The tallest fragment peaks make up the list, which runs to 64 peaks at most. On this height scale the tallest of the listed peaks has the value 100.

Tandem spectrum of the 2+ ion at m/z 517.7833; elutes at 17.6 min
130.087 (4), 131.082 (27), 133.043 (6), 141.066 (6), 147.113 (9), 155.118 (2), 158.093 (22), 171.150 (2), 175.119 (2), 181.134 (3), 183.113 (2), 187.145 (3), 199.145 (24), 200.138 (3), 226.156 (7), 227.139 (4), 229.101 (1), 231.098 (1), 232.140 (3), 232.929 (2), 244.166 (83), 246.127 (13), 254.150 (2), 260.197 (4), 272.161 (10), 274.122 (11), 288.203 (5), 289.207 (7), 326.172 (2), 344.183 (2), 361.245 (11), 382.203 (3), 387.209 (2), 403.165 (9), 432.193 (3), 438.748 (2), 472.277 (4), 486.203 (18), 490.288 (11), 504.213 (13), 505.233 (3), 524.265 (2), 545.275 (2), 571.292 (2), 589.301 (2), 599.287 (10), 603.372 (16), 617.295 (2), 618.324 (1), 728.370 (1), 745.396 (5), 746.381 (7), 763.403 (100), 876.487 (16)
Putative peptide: (+57.02)-TIC(+57.02)IETIK [80%]
Neutral mass: 1033.552 Da
Fragment annotation: y1-NH3 = 130.09 | a1 = 131.08 | Imm-C(cam) = 133.04 | y1 = 147.11 | internal ET = 231.10 | a2 = 244.17 | internal IC(+57.02)-CO = 246.13 | b2-H2O = 254.15 | y2 = 260.20 | b2 = 272.16 | internal IC(+57.02) = 274.12 | internal IET-H2O = 326.17 | internal IET = 344.18 | y3 = 361.25 | y6++ = 382.20 | internal IC(+57.02)I = 387.21 | internal C(+57.02)IE = 403.17 | b3 = 432.19 | y7++ = 438.75 | y4-H2O = 472.28 | y4 = 490.29 | internal C(+57.02)IET = 504.21 | b4 = 545.28 | y5 = 603.37 | y6-H2O = 745.40 | y6-NH3 = 746.38 | y6 = 763.40 | y7 = 876.49

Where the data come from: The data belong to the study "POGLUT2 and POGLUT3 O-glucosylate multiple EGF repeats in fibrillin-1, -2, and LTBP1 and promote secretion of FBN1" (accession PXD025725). The sample under study is from Homo sapiens. Conditions of this sample: strain: HEK293T; material: recombinant protein purified from conditioned medium; genotype: wild type; protein: FBN1 N-terminal fragment. The enzyme used for digestion was trypsin. Spectra were acquired by HCD fragmentation; the instrument was Q Exactive.